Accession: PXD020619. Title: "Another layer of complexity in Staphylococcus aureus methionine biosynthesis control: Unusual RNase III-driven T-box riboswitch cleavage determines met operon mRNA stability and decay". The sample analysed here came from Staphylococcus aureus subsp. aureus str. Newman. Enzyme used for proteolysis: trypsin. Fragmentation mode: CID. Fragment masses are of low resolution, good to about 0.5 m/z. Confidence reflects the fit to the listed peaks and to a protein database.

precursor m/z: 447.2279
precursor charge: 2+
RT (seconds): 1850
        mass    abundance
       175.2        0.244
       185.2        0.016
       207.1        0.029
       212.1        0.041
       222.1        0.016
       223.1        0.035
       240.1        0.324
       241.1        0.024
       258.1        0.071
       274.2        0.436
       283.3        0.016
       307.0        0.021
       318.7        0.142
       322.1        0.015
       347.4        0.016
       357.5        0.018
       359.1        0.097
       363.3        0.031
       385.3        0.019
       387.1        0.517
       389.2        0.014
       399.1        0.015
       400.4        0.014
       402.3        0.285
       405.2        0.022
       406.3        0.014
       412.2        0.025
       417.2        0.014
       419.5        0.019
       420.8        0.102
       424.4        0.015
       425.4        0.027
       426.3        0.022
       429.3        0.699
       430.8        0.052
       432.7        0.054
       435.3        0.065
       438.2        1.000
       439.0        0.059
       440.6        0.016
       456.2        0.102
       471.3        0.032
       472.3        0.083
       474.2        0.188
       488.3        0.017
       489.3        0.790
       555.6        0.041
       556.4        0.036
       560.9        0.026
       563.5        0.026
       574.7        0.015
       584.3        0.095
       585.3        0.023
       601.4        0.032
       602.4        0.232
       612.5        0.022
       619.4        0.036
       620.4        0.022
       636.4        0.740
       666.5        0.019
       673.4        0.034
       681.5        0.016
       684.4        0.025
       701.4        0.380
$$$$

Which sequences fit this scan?
EQFSQVR
Probability: 98%

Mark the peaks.
175.2 -> y1+, 274.2 -> y2+, 402.3 -> y3+, 489.3 -> y4+, 636.4 -> y5+, 318.7 -> y5++, 258.1 -> b2+, 405.2 -> b3+, 471.3 -> y4-H2O+, 472.3 -> y4-NH3+, 619.4 -> y5-NH3+, 240.1 -> b2-H2O+, 387.1 -> b3-H2O+, 474.2 -> b4-H2O+, 602.4 -> b5-H2O+, 701.4 -> b6-H2O+, 438.2 -> precursor-H2O++

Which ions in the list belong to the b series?
b2 and b3.

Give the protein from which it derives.
Putative aldehyde dehydrogenase (SAV2122, Q99SD6), residues 301 to 307.